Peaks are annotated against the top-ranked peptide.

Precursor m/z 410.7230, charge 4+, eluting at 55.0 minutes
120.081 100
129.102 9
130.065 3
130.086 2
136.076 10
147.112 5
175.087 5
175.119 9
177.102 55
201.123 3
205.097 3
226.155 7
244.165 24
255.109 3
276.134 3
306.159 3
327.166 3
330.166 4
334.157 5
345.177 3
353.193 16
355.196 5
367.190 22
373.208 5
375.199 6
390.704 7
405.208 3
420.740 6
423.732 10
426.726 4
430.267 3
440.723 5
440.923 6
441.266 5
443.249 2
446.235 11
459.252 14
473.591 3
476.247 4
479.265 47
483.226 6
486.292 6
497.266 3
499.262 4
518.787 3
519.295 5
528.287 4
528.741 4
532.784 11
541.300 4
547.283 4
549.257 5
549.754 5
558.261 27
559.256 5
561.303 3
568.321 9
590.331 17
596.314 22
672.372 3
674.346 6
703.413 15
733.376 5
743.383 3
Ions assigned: immonium F (120.081); y1-H2O (129.102); y1-NH3 (130.086); y1 (147.112); a2 (177.102); b2 (205.097); y2-H2O (226.155); y2 (244.165); int FQ (276.134); y3-NH3 (355.196); y7²⁺ (420.740); y11³⁺ (440.923); y12³⁺ (479.265); y4 (519.295); y13³⁺ (528.287); y5 (590.331); y6 (703.413)
Proposed sequence: GFDRPNIHLAFQPK - 99%
Mods: none; Monoisotopic mass: 1638.8631 Da; Matched intensity: 50%; Cleavages seen: 9 of 13; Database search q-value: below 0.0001; Source protein: DNA helicase RecQ (Pden_2656, A1B5E9); Protein positions: 310-323; Precursor neutral mass: 1638.863 Da

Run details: Sample from Paracoccus denitrificans SD1. Proteolysis was carried out with trypsin. How were the spectra acquired? On Orbitrap Exploris 480, using HCD.